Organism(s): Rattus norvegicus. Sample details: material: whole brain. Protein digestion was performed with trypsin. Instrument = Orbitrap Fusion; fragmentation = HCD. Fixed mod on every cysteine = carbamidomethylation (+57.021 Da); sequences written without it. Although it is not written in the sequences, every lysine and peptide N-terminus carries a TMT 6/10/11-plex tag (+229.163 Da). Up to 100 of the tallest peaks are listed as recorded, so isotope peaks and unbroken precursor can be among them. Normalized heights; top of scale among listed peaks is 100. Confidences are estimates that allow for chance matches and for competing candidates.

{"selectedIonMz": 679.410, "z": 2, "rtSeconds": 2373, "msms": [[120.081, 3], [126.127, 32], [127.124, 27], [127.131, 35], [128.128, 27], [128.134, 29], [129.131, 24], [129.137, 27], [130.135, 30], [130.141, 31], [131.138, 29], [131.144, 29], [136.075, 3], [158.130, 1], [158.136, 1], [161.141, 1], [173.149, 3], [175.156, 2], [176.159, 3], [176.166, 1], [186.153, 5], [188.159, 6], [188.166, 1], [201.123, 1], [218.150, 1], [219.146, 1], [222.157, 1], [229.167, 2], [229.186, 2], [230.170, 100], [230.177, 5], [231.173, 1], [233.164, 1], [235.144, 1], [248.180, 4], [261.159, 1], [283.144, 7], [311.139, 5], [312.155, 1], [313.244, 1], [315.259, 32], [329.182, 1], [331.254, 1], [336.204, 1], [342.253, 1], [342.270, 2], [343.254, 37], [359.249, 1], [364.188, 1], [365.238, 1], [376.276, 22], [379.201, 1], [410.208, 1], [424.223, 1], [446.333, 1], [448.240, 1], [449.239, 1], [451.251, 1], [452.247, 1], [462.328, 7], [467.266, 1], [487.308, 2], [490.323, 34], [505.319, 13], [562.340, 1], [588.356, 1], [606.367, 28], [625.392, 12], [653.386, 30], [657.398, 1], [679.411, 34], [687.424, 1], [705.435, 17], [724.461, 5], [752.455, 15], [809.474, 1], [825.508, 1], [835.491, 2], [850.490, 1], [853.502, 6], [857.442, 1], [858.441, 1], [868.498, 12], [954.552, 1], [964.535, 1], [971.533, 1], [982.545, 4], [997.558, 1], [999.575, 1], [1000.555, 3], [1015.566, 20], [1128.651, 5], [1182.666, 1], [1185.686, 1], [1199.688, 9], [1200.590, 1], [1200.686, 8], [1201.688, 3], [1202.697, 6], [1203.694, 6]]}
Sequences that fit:
* IFYVTEK (confidence 99%)
Calculated monoisotopic mass: 1356.8059 Da
Backbone bonds with an ion: 6 of 6
Order not shown by the fragments: none
Peak labels:
m/z 120.08: immonium F
m/z 126.13: tag reporter
m/z 127.12: tag reporter
m/z 127.13: tag reporter
m/z 128.13: tag reporter
m/z 128.13: tag reporter
m/z 129.13: tag reporter
m/z 129.14: tag reporter
m/z 130.14: tag reporter
m/z 130.14: tag reporter
m/z 131.14: tag reporter
m/z 131.14: tag reporter
m/z 136.08: immonium Y
m/z 201.12: VT internal
m/z 230.17: intact tag
m/z 231.17: intact tag isotope
m/z 283.14: FY-CO internal
m/z 311.14: FY internal
m/z 315.26: a1
m/z 343.25: b1
m/z 359.25: y1-NH3
m/z 364.19: YVT internal
m/z 376.28: y1
m/z 410.21: FYV internal
m/z 462.33: a2
m/z 487.31: y2-H2O
m/z 490.32: b2
m/z 505.32: y2
m/z 588.36: y3-H2O
m/z 606.37: y3
m/z 625.39: a3
m/z 653.39: b3
m/z 679.41: parent++
m/z 687.42: y4-H2O
m/z 705.44: y4
m/z 724.46: a4
m/z 752.46: b4
m/z 825.51: a5
m/z 835.49: b5-H2O
m/z 850.49: y5-H2O
m/z 853.50: b5
m/z 868.50: y5
m/z 954.55: a6
m/z 964.54: b6-H2O
m/z 982.55: b6
m/z 997.56: y6-H2O
m/z 1015.57: y6